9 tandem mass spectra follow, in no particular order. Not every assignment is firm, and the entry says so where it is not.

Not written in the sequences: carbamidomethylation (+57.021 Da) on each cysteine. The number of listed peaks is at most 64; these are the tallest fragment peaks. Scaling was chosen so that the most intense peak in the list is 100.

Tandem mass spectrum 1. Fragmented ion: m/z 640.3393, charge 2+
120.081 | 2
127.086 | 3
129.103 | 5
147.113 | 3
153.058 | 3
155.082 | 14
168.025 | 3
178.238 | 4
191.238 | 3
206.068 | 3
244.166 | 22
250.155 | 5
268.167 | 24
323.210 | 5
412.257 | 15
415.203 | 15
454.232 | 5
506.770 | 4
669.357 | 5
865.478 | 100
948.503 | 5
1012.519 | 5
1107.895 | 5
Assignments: {"y1": 147.113, "y2": 244.166, "y4": 412.257, "y6": 669.357, "y8": 865.478, "y9": 1012.519, "b2": 155.082, "b3": 268.167, "b4": 415.203, "y1-H2O": 129.103, "b3-H2O": 250.155, "a2": 127.086, "PVQ[Deamidated]Q internal": 454.232}
First choice: GPLM[Oxidation]PVQ[Deamidated]QPAPK
Confidence in the match: 50%
Could also be: GPLM[Oxidation]PVQQ[Deamidated]PAPK 45%
The fragments leave the site open.
Precursor neutral mass: 1278.664 Da

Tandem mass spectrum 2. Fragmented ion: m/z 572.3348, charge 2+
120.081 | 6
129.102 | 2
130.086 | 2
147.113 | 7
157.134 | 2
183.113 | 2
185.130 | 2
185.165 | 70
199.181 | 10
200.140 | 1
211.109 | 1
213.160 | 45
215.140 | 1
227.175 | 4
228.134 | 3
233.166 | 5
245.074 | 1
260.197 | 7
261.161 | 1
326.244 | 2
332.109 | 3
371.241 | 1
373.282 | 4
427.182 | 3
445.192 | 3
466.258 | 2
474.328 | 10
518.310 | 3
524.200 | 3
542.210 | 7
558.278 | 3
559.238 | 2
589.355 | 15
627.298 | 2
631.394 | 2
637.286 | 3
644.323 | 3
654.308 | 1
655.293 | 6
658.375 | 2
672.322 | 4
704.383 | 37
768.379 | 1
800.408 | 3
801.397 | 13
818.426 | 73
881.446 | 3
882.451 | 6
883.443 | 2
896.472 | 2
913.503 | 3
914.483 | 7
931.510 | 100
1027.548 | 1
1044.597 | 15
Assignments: {"y1": 147.113, "y2": 260.197, "y3": 373.282, "y4": 474.328, "y5": 589.355, "y6": 704.383, "y7": 818.426, "y8": 931.510, "y8^2+": 466.258, "y9": 1044.597, "b2": 213.160, "b3": 326.244, "y1-H2O": 129.102, "y1-NH3": 130.086, "y7-H2O": 800.408, "y7-NH3": 801.397, "y8-H2O": 913.503, "y8-NH3": 914.483, "a2": 185.165, "LL-CO internal": 199.181, "LN-CO internal": 200.140, "TL internal": 215.140, "LL internal": 227.175, "LN internal": 228.134, "N[Deamidated]DT internal": 332.109, "N[Deamidated]DTL internal": 445.192}
First choice: VLLNN[Deamidated]DTLLK
Confidence in the match: 99%
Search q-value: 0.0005
Precursor neutral mass: 1142.655 Da

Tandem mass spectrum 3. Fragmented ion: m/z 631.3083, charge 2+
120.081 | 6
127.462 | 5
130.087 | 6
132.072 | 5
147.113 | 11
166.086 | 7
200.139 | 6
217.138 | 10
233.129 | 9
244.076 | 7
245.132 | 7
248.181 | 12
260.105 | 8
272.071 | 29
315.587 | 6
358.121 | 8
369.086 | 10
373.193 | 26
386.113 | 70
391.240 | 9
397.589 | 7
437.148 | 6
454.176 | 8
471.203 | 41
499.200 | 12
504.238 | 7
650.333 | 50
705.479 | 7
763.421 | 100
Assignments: {"y1": 147.113, "y3": 391.240, "y5": 650.333, "y6": 763.421, "b2": 272.071, "b3": 386.113, "b4": 499.200, "y1-NH3": 130.087, "b3-NH3": 369.086, "a2": 244.076, "a3": 358.121, "a4": 471.203, "LM-CO internal": 217.138, "LM internal": 245.132, "MQ internal": 260.105, "LMQ internal": 373.193}
First choice: CQ[Ammonia-loss]NILMQMLK
Confidence in the match: 40%
Could also be: CQN[Ammonia-loss]ILMQMLK 35%; anything else 25%
The fragments leave the site open.
Precursor neutral mass: 1260.602 Da

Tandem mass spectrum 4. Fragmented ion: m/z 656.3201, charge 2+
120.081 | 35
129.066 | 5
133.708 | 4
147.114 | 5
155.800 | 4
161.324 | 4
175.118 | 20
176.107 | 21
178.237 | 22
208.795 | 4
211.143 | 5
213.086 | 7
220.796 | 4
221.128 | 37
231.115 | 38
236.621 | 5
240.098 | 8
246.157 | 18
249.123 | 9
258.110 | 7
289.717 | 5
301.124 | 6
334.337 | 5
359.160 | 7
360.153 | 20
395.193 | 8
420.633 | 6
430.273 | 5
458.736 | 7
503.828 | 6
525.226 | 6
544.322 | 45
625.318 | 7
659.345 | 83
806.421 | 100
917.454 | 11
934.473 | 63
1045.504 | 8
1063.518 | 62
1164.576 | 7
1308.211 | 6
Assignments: {"y1": 175.118, "y2": 246.157, "y4": 430.273, "y5": 544.322, "y6": 659.345, "y7": 806.421, "y8": 934.473, "y9": 1063.518, "y10": 1164.576, "b2": 249.123, "y7-NH3^2+": 395.193, "y8-NH3": 917.454, "y9-H2O": 1045.504, "b2-H2O": 231.115, "b3-H2O": 360.153, "a2": 221.128, "EQ-H2O internal": 240.098, "EQ internal": 258.110, "imm F": 120.081}
First choice: FTEQFN[Deamidated]NAIAR
Confidence in the match: 95%
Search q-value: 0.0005
Protein: Proteasome activator complex subunit 4B-like (LOC113498779, A0A7E5W289)
Precursor neutral mass: 1310.626 Da

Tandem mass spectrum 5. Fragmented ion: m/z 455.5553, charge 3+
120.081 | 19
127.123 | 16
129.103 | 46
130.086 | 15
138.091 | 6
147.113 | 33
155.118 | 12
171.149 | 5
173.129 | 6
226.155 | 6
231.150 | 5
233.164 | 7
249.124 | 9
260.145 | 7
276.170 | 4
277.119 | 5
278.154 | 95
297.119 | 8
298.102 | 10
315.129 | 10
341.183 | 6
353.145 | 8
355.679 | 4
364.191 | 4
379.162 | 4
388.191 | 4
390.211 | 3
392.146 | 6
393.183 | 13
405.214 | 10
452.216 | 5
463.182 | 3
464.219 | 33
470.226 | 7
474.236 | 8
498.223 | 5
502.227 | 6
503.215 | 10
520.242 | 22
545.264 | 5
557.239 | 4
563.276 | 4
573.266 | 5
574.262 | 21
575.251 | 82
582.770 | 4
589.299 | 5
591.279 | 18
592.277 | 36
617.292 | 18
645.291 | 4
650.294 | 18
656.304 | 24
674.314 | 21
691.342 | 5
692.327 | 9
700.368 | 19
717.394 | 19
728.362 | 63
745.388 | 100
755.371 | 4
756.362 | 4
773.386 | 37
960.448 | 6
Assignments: {"y1": 147.113, "y2": 278.154, "y3": 393.183, "y4": 464.219, "y5": 592.277, "y6": 691.342, "y9": 960.448, "b2": 276.170, "b3": 405.214, "b4": 520.242, "b5": 591.279, "b6": 674.314, "b7": 773.386, "y1-H2O": 129.103, "y1-NH3": 130.086, "y2-H2O": 260.145, "y5-NH3": 575.251, "b3-NH3": 388.191, "b4-H2O": 502.227, "b4-NH3": 503.215, "b5-H2O": 573.266, "b6-H2O": 656.304, "b7-H2O": 755.371, "b7-NH3": 756.362, "a7": 745.388, "FE-CO internal": 249.124, "FE internal": 277.119, "QAD internal": 315.129, "FED internal": 392.146, "FEDA internal": 463.182, "imm F": 120.081}
First choice: KFEDAT[Dehydrated]VQADMK
Confidence in the match: 90%
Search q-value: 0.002
Precursor neutral mass: 1363.644 Da

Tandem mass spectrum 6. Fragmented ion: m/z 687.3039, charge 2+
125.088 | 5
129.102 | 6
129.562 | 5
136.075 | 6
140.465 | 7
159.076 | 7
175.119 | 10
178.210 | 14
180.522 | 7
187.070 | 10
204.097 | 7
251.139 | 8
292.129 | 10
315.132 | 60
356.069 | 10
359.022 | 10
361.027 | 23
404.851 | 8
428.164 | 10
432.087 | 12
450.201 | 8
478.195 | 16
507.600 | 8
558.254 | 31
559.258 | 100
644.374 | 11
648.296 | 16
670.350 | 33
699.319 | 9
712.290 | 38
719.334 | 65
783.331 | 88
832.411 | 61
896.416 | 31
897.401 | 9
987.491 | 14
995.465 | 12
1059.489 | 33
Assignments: {"y1": 175.119, "y6": 712.290, "y7": 783.331, "y8": 896.416, "y9": 1059.489, "b2": 187.070, "b3": 315.132, "b4": 478.195, "y6-CH4SO": 648.296, "y7-CH4SO": 719.334, "a2": 159.076, "a4": 450.201, "imm Y": 136.075}
First choice: N[Deamidated]AQYIASTSM[Oxidation]DR
Confidence in the match: 98%
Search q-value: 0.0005
Precursor neutral mass: 1372.593 Da

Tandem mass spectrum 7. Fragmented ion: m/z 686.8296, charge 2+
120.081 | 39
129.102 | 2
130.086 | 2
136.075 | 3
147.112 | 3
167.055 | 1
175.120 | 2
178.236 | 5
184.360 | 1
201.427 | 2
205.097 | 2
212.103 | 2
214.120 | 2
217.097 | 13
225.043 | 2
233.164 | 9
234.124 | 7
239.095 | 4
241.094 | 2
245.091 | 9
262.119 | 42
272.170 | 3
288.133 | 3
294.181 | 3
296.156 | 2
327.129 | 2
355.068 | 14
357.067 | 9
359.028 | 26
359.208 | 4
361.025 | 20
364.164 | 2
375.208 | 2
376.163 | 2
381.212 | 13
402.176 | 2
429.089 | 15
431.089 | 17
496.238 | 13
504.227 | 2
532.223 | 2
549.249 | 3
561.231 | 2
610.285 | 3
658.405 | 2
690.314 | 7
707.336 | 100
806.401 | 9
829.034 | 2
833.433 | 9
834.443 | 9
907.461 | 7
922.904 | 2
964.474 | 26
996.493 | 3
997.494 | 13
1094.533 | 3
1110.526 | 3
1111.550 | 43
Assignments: {"y1": 147.112, "y2": 294.181, "y3": 381.212, "y4": 496.238, "y5": 610.285, "y6": 707.336, "y7": 806.401, "y8": 907.461, "y9": 964.474, "y10": 1111.550, "b2": 262.119, "y1-H2O": 129.102, "y1-NH3": 130.086, "y6-NH3": 690.314, "b2-NH3": 245.091, "b5-H2O": 549.249, "a2": 234.124, "FG internal": 205.097, "PN internal": 212.103, "PNN[Deamidated] internal": 327.129, "PNN[Deamidated]SF internal": 561.231, "imm F": 120.081}
First choice: FNFGTVPNN[Deamidated]SFK
Confidence in the match: 95%
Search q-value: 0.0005
Protein: Nuclear pore complex protein Nup153 (LOC113506133, A0A7E5WVF1)
Precursor neutral mass: 1371.645 Da

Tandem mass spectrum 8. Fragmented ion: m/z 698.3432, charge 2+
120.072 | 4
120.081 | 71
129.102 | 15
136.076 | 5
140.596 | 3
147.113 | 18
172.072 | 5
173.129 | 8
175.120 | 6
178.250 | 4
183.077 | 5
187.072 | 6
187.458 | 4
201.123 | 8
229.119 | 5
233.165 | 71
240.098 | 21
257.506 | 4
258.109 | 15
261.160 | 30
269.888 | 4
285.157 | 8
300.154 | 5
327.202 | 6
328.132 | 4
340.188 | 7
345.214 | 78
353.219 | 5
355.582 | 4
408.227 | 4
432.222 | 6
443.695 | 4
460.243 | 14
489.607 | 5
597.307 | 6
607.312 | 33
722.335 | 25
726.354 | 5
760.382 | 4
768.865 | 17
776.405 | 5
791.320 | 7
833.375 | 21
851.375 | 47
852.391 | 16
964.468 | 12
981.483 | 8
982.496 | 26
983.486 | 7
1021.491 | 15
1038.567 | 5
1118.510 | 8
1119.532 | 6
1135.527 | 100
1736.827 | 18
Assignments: {"y1": 147.113, "y3": 345.214, "y4": 460.243, "y5": 607.312, "y6": 722.335, "y7": 851.375, "y8": 964.468, "y9": 1021.491, "y10": 1135.527, "b2": 261.160, "b4": 432.222, "y1-H2O": 129.102, "y3-H2O": 327.202, "y7-H2O": 833.375, "y10-NH3": 1118.510, "a2": 233.165, "NG internal": 172.072, "LNG internal": 285.157, "GIE internal": 300.154, "imm F": 120.081}
First choice: FLNGIEN[Deamidated]FDPTK
Confidence in the match: 99%
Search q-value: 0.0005
Precursor neutral mass: 1394.672 Da

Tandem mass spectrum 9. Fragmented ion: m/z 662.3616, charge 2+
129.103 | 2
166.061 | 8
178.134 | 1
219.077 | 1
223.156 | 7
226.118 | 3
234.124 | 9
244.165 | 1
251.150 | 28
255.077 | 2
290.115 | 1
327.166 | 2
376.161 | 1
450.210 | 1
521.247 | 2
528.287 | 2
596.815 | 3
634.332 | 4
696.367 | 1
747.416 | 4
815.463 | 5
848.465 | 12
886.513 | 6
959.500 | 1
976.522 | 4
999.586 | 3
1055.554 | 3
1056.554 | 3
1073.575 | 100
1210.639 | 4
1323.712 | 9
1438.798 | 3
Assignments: {"y3": 450.210, "y4": 521.247, "y5": 634.332, "y6": 747.416, "y7": 848.465, "y8": 976.522, "y9": 1073.575, "y10": 1210.639, "b2": 251.150, "y2-NH3": 376.161, "y8-NH3": 959.500, "y9-NH3": 1056.554, "y9-H2O^2+": 528.287, "y10-H2O^2+": 596.815, "a2": 223.156, "precursor": 1323.712, "PQ internal": 226.118, "PQT internal": 327.166}
First choice: LHPQTIIAGW[Dioxidation]R
Confidence in the match: 85%
Could also be: anything else 15%
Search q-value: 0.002
Protein: T-complex protein 1 subunit beta (LOC113508363, A0A7E5X1U5)
Precursor neutral mass: 1322.709 Da

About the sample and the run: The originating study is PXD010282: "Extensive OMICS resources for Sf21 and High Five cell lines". Species listed for the study: Spodoptera frugiperda and Trichoplusia ni. Protein digestion was performed with trypsin. Fragments with a clear isotope pattern were recalculated as singly charged ions.